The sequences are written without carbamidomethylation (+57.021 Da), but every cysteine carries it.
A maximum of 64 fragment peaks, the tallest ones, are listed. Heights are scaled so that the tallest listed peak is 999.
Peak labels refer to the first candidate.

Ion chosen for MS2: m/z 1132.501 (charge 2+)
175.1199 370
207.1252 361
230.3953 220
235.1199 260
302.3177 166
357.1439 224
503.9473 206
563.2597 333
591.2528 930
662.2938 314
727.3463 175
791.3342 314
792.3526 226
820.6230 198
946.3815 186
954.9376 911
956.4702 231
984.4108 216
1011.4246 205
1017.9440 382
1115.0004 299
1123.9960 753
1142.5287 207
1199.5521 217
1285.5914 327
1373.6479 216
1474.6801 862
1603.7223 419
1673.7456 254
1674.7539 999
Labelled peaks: 175.1199 y(1) +R | 727.3463 y(6) | 956.4702 y(9) +AAS | 1285.5914 y(13) | 1673.7456 y(17) | 357.1439 b(4) | 591.2528 b(6) +PH | 662.2938 b(7) +A | 791.3342 b(8) +E | 563.2597 a(6) | 1123.9960 prec-NH3 2+
Rank 1: [Gln->pyro-Glu]-QSGTPHAETSSGGQAASSHEQAR
Estimated confidence: high
Mods: cyclisation to pyroglutamate on the N-terminus; Formula: C89H138N32O38; Monoisotopic mass: 2262.9850 Da; Backbone bonds with an ion: 8 of 22; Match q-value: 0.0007; Species: Homo sapiens; Measured neutral mass: 2262.987 Da

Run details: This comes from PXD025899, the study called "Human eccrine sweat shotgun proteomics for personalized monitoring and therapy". Organism: Homo sapiens. Protease: trypsin. The instrument was Q Exactive Plus, and the fragmentation method was HCD.